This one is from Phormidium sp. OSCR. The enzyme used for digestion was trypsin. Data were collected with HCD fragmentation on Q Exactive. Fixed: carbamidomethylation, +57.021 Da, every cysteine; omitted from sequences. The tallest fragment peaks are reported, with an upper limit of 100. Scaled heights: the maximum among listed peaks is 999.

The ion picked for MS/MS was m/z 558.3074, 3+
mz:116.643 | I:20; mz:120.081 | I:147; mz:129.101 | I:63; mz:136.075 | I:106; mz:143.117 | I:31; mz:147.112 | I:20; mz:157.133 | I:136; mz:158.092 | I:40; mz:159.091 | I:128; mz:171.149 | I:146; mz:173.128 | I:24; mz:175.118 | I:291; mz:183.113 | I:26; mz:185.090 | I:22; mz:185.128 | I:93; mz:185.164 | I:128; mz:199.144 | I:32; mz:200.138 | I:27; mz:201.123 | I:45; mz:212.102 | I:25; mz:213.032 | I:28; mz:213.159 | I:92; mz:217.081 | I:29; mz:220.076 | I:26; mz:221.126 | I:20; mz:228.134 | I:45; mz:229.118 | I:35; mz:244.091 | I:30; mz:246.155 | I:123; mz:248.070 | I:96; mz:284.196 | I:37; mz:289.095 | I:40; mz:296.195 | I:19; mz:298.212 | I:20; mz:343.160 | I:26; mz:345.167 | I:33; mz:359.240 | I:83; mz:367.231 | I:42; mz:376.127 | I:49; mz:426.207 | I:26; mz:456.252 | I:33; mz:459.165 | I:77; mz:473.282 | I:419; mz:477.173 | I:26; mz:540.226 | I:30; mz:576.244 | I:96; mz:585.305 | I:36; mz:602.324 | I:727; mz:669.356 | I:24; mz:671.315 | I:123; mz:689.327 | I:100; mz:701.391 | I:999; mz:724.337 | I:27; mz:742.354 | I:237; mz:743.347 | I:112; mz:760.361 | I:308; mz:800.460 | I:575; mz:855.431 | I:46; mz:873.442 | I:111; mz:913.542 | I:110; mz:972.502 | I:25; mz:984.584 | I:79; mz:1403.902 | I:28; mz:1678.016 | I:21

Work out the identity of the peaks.
175.12 -> y1, 246.16 -> y2, 359.24 -> y3, 473.28 -> y4, 602.32 -> y5, 701.39 -> y6, 800.46 -> y7, 913.54 -> y8, 984.58 -> y9, 248.07 -> b2, 376.13 -> b3, 477.17 -> b4, 576.24 -> b5, 689.33 -> b6, 760.36 -> b7, 873.44 -> b8, 158.09 -> y1-NH3, 456.25 -> y4-NH3, 459.17 -> b4-H2O, 671.32 -> b6-H2O, 742.35 -> b7-H2O, 855.43 -> b8-H2O, 220.08 -> a2, 157.13 -> internal-LA-CO, 171.15 -> internal-VV-CO, 173.13 -> internal-TV-CO, 183.11 -> internal-TV-H2O, 185.13 -> internal-LA, 185.16 -> internal-VL-CO, 199.14 -> internal-VV, 200.14 -> internal-NL-CO, 201.12 -> internal-TV, 213.16 -> internal-VL, 228.13 -> internal-NL, 229.12 -> internal-VE, 244.09 -> internal-EN, 284.20 -> internal-VLA, 289.10 -> internal-CQ, 298.21 -> internal-LAI, 343.16 -> internal-VEN

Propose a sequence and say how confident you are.
SCQTVLAIVVENLAR (confidence 0.99)

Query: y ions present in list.
y1, y2, y3, y4, y5, y6, y7, y8 and y9.

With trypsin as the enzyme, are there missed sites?
No site was missed.

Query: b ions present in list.
b2, b3, b4, b5, b6, b7 and b8.

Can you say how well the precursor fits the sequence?
Theoretical m/z 558.3065; mass error +1.5 ppm.